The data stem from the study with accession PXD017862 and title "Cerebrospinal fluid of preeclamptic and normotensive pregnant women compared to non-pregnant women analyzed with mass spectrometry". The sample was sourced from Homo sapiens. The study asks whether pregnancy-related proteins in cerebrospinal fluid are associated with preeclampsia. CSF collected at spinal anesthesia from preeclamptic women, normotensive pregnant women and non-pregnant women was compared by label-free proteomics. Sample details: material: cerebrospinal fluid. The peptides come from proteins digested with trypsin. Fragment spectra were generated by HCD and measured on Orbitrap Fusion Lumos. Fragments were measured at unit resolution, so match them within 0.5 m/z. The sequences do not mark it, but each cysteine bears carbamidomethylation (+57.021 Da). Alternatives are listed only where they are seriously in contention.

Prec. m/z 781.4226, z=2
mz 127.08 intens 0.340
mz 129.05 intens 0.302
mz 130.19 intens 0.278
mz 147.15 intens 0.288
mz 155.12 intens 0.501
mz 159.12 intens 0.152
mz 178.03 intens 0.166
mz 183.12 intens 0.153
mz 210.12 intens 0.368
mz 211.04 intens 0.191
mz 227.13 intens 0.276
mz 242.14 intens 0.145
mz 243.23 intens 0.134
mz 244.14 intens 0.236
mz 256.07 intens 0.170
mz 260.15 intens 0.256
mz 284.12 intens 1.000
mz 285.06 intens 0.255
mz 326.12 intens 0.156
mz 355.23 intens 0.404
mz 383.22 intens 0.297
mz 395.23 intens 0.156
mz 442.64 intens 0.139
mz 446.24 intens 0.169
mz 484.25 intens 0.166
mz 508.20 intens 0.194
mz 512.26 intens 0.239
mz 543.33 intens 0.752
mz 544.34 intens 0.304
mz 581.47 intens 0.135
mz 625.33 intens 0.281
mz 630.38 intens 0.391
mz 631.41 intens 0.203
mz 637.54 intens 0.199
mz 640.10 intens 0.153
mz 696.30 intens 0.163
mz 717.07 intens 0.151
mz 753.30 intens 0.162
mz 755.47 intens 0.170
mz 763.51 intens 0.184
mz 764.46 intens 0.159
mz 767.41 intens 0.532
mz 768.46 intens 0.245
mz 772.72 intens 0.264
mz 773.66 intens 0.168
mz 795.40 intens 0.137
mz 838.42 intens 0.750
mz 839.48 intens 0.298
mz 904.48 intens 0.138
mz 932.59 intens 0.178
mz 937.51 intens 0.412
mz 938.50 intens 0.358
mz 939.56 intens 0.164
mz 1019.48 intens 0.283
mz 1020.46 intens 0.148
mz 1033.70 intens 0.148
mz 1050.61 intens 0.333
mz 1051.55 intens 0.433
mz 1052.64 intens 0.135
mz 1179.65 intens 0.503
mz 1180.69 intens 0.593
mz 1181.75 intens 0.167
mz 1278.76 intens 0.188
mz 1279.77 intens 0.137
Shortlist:
#1 GPEVQ[+0.9840]LVAHSPWLK (confidence 99%)
Precursor error: +0.4 ppm
Bonds covered: 12 of 13
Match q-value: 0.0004
Precursor neutral mass: 1560.831 Da
Identified fragments: 127.08 (a2+) | 129.05 (y1-H2O+) | 147.15 (y1+) | 155.12 (b2+) | 159.12 (imm. W) | 242.14 (y2-H2O+) | 256.07 (a3+) | 260.15 (y2+) | 284.12 (b3+) | 355.23 (a4+) | 383.22 (b4+) | 446.24 (y3+) | 484.25 (a5+) | 512.26 (b5+) | 543.33 (y4+) | 544.34 (y4+ M+1) | 625.33 (b6+) | 630.38 (y5+) | 631.41 (y5+ M+1) | 640.10 (y11++) | 767.41 (y6+) | 768.46 (y6+ M+1) | 795.40 (b8+) | 838.42 (y7+) | 839.48 (y7+ M+1) | 904.48 (a9+) | 932.59 (b9+) | 937.51 (y8+) | 1019.48 (b10+) | 1020.46 (b10+ M+1) | 1050.61 (y9+) | 1179.65 (y10+) | 1278.76 (y11+) | 1279.77 (y11+ M+1)